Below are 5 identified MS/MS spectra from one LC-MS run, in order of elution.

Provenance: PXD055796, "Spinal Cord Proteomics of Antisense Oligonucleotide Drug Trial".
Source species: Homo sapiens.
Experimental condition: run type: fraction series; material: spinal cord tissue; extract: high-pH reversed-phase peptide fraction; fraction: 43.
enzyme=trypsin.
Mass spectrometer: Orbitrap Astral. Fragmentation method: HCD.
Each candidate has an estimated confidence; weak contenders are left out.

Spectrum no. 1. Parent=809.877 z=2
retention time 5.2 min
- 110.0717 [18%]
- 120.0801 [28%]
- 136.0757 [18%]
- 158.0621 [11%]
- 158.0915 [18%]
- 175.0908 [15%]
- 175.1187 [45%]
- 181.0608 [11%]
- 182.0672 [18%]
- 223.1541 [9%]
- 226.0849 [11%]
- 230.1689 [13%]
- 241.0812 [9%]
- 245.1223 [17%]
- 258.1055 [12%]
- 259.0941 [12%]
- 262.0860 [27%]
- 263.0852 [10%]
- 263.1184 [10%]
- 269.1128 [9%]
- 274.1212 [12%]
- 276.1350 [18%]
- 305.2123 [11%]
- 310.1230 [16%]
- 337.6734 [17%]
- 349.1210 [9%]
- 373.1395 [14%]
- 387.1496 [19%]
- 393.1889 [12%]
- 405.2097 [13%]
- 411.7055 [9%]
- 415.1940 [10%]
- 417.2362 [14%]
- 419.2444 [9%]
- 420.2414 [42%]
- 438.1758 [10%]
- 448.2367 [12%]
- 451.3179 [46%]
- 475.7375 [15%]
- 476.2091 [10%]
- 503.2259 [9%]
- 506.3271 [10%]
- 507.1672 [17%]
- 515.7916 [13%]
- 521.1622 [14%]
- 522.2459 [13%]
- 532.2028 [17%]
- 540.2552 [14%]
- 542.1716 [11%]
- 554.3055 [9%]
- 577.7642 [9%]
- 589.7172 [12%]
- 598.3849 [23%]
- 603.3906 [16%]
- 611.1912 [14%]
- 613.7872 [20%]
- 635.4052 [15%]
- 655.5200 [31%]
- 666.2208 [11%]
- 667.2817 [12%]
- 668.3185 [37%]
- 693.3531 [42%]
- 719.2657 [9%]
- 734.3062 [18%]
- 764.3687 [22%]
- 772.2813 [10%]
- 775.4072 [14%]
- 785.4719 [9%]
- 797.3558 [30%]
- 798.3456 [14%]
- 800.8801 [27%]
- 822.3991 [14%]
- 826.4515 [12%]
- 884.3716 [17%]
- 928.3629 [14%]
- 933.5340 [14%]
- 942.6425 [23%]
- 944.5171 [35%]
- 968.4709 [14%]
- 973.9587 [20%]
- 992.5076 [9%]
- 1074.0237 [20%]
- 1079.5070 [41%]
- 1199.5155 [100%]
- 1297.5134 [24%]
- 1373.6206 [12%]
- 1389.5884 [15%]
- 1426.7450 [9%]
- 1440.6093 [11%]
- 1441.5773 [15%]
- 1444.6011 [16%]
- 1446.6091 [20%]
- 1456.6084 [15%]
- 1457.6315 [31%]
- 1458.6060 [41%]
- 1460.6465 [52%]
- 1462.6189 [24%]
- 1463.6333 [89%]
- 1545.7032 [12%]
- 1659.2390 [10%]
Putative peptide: [TMTpro]-DLC[Carbamidomethyl]EEQFMSR (high, 99%)
Neutral mass: 1617.739 Da | Stretches of unproven order: L2-C3, M8-S9
Interpreted peaks: y1 175.12 | y3 393.19 | y4 540.26 | y5 668.32 | y6 797.36 | y9 1199.52 | b1 420.24 | b3 693.35 | b4 822.40 | b6 1079.51 | y1-NH3 158.09 | y2-NH3 245.12 | y4-H2O 522.25 | p-H2O++ 800.88 | int EEQ 387.15 | int LC[Carbamidomethyl]EE 532.20 | immonium F 120.08 | cleaved tag 305.21

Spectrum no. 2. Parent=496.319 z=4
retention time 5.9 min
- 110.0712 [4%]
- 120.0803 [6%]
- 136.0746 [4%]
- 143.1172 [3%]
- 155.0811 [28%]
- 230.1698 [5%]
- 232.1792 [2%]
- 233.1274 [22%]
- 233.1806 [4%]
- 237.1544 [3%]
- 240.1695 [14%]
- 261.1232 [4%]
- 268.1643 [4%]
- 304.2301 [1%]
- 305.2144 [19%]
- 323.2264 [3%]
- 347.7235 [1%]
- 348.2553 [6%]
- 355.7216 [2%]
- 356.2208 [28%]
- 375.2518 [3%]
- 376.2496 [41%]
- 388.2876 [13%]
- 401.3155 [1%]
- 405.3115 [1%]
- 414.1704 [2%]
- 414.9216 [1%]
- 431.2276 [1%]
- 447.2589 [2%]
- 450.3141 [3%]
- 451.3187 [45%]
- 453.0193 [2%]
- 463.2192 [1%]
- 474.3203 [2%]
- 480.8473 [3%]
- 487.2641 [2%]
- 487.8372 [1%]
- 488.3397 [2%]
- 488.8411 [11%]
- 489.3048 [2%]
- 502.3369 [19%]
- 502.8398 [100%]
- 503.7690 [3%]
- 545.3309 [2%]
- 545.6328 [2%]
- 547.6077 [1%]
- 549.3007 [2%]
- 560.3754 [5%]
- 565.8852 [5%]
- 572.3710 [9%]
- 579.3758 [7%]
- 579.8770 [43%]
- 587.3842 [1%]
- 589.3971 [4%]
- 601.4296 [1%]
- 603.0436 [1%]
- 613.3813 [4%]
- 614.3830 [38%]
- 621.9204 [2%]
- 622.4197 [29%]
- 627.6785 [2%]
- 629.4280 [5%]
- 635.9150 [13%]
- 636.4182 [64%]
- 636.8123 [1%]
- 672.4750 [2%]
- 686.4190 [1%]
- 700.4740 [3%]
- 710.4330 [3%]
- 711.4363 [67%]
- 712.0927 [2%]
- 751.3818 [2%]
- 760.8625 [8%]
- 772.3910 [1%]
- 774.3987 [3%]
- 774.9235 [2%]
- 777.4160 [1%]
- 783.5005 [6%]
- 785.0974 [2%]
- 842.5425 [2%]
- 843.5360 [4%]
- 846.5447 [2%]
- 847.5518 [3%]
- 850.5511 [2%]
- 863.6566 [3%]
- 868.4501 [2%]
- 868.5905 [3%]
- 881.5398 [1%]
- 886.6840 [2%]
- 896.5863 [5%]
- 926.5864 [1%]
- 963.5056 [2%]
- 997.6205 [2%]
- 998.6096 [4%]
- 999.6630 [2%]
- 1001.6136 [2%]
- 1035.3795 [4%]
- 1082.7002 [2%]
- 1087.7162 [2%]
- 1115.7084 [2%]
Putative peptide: [TMTpro]-APVK[TMTpro]PGIPYK[TMTpro] (high, 99%)
Neutral mass: 1981.247 Da | Stretches of unproven order: P2-V3
Interpreted peaks: y1 451.32 | y2 614.38 | y3 711.44 | y3++ 356.22 | y5 881.54 | b1 376.25 | b3 572.37 | b4++ 502.84 | b6++ 579.88 | b7++ 636.42 | a1 348.26 | int PG 155.08 | int PY-CO 233.13 | int PY 261.12 | int PGI 268.16 | int GIPY 431.23 | int K[TMTpro]PG 587.38 | int PVK[TMTpro] 629.43 | int PVK[TMTpro]PG 783.50 | int PVK[TMTpro]PGI 896.59 | immonium Y 136.07 | cleaved tag 305.21

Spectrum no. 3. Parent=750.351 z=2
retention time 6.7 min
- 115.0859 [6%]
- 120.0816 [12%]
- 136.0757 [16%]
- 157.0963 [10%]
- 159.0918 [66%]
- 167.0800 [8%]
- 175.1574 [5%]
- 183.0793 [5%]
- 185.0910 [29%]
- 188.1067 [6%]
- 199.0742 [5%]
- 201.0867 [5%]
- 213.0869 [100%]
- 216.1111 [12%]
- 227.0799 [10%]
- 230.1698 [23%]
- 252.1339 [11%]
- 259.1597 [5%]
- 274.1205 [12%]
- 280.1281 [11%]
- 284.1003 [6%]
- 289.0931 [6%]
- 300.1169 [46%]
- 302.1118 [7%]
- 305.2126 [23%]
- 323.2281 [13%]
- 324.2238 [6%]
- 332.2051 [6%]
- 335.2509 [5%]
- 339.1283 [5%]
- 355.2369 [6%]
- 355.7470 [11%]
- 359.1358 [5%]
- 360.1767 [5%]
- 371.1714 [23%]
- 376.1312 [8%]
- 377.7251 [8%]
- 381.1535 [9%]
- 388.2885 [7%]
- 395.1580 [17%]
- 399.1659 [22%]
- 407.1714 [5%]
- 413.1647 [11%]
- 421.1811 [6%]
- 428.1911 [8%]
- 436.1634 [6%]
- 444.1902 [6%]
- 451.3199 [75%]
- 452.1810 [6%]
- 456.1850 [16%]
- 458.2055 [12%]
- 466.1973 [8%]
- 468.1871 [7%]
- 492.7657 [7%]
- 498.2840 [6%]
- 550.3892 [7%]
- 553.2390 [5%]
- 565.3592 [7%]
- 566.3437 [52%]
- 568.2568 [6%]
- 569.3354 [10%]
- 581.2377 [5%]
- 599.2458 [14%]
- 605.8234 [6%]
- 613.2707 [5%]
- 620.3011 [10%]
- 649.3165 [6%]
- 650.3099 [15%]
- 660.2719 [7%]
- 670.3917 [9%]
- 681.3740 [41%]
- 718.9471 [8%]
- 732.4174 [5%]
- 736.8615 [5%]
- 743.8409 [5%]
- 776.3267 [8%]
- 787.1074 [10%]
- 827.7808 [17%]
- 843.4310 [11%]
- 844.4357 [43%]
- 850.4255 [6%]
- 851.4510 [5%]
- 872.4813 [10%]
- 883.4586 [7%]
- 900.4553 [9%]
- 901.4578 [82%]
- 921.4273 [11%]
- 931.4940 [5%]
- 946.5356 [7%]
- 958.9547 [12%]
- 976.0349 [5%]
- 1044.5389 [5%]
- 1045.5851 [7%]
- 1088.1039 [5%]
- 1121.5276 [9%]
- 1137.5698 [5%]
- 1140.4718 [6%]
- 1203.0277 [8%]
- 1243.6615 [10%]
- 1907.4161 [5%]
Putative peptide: [Acetyl]-ASPDWGYDDK[TMTpro] (high, 99%)
Neutral mass: 1498.687 Da | Stretches of unproven order: A1-S2, P3-D4
Interpreted peaks: y1 451.32 | y2 566.34 | y3 681.37 | y4 844.44 | y5 901.46 | y8++ 650.31 | b2 201.09 | b4 413.16 | b5 599.25 | b3-H2O 280.13 | b4-H2O 395.16 | b5-H2O 581.24 | int SPD 300.12 | int DWG 359.14 | int PDW 399.17 | int WGY 407.17 | int PDWG 456.19 | immonium Y 136.08 | immonium W 159.09 | cleaved tag 305.21

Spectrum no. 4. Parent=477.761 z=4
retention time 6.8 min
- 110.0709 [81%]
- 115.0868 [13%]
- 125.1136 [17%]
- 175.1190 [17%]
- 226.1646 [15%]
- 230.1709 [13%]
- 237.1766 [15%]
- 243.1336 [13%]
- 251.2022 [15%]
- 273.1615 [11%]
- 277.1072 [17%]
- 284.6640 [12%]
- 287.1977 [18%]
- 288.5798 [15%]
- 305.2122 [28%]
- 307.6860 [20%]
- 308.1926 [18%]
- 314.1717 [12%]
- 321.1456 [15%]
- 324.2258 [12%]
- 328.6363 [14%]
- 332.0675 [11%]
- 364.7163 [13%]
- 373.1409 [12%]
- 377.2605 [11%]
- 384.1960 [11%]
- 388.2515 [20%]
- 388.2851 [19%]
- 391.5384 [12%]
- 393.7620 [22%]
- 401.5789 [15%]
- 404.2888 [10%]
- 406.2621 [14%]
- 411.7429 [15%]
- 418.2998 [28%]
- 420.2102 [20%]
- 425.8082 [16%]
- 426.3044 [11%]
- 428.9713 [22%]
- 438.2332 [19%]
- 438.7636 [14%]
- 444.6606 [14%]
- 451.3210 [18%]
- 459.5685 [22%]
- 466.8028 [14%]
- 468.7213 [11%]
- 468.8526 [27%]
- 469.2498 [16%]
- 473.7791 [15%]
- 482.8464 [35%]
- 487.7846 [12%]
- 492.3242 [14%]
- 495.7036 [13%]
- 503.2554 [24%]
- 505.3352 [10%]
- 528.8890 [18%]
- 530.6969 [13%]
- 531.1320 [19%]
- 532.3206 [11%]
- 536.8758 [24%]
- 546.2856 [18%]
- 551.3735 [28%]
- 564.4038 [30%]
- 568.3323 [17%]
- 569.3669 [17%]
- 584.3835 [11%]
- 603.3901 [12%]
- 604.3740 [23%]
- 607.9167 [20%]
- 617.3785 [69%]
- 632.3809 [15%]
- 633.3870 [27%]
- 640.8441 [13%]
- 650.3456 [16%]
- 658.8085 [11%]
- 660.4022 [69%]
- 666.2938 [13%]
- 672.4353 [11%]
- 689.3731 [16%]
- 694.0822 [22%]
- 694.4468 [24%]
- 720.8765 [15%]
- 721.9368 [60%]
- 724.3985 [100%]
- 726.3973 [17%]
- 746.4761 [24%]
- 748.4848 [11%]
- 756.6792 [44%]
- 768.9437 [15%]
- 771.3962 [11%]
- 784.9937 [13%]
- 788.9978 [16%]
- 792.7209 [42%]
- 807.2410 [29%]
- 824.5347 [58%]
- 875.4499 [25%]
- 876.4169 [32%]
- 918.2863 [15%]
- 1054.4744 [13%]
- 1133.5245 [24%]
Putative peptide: [TMTpro]-TVQIEASTVEIEER (fairly high, 90%)
Neutral mass: 1907.015 Da | Stretches of unproven order: E5-S7, T8-E10, I11-E13
Interpreted peaks: y1 175.12 | y4 546.29 | y7 875.45 | y7++ 438.23 | b1 406.26 | b2 505.34 | b3 633.39 | b4 746.48 | cleaved tag 305.21

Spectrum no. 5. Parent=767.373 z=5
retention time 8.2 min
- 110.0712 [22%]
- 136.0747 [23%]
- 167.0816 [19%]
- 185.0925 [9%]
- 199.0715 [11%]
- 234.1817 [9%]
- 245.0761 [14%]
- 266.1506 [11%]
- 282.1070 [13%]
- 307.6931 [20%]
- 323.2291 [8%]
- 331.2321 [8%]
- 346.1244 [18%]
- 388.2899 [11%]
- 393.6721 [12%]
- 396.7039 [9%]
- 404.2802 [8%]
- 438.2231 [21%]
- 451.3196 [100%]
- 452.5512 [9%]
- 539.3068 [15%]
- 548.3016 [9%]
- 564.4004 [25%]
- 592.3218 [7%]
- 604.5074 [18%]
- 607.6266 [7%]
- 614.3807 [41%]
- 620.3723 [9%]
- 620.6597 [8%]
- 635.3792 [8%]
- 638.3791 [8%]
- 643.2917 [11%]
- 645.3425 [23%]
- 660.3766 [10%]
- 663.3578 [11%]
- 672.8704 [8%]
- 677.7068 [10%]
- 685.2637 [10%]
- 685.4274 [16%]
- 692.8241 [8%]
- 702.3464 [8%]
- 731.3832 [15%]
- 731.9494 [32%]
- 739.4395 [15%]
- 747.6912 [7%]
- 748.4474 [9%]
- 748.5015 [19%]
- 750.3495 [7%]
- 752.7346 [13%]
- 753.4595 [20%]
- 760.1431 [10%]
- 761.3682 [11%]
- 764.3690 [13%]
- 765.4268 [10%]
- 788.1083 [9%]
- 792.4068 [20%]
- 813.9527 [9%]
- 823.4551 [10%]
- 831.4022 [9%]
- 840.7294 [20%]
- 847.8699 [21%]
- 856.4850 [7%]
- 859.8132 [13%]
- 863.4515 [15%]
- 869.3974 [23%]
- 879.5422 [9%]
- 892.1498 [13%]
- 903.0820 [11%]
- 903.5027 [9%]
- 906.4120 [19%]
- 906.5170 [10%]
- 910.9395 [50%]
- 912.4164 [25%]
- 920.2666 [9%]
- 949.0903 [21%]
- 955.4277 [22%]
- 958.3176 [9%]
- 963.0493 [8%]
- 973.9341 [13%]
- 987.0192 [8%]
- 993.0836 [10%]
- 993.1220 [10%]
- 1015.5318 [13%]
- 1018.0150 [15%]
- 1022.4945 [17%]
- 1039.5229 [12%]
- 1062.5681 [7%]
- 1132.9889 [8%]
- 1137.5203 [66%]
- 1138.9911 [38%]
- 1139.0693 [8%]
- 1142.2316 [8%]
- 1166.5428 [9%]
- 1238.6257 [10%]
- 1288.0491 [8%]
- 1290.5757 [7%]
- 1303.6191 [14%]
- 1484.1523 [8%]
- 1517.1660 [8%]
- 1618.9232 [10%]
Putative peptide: [TMTpro]-RPDIQYPDATDEDITSHMESEELNGAYK[TMTpro] (fairly high, 90%)
Neutral mass: 3831.829 Da | Stretches of unproven order: R1-Y6, P7-D8, A9-T10, D11-D13, I14-T15, S16-S20, N24-G25
Interpreted peaks: y1 451.32 | y2 614.38 | y2++ 307.69 | y3 685.43 | y5 856.49 | b6++ 539.31 | b8++ 645.34 | b10++ 731.38 | b13++ 910.94 | b15++ 1018.02 | b20++ 1303.62 | b20+++ 869.40 | b21+++ 912.42 | b22+++ 955.43 | b23+++ 993.12 | int TDE 346.12 | immonium H 110.07 | immonium Y 136.07